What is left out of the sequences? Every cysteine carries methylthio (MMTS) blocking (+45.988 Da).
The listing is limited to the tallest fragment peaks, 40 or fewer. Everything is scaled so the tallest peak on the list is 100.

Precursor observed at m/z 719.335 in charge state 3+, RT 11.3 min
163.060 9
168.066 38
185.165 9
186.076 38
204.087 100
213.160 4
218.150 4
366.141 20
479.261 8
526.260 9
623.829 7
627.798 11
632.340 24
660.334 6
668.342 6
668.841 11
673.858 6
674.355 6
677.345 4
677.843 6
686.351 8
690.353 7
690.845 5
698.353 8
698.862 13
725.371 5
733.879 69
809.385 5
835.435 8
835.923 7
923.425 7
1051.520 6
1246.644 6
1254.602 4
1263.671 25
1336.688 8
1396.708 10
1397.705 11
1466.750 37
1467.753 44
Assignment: IVKN[Glycan:HexNAc2Hex3]NTDNFAK [0.90]
Molecular formula: C89H146N18O43
Intensity explained: 72%
Stretches of unproven order: I1-V2, N5-D7, N8-F9, A10-K11
Assignments:
163.060 9 unknown
168.066 38 HexNAc-2H2O oxonium
185.165 9 a2
186.076 38 HexNAc-H2O oxonium
204.087 100 HexNAc oxonium
213.160 4 b2
218.150 4 y2
366.141 20 HexHexNAc oxonium
479.261 8 y4
526.260 9 y9++
623.829 7 unknown
627.798 11 unknown
632.340 24 Y0++
660.334 6 unknown
668.342 6 unknown
668.841 11 unknown
673.858 6 unknown
674.355 6 unknown
677.345 4 unknown
677.843 6 unknown
686.351 8 unknown
690.353 7 unknown
690.845 5 unknown
698.353 8 unknown
698.862 13 unknown
725.371 5 unknown
733.879 69 Y1++
809.385 5 y7
835.435 8 unknown
835.923 7 unknown
923.425 7 y8
1051.520 6 y9
1246.644 6 unknown
1254.602 4 unknown
1263.671 25 Y0
1336.688 8 unknown
1396.708 10 unknown
1397.705 11 unknown
1466.750 37 Y1
1467.753 44 Y1 isotope

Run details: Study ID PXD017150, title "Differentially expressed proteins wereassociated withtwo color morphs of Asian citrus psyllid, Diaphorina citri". Taxonomy: Diaphorina citri. Protease: trypsin. The experiment used Q Exactive as its mass spectrometer.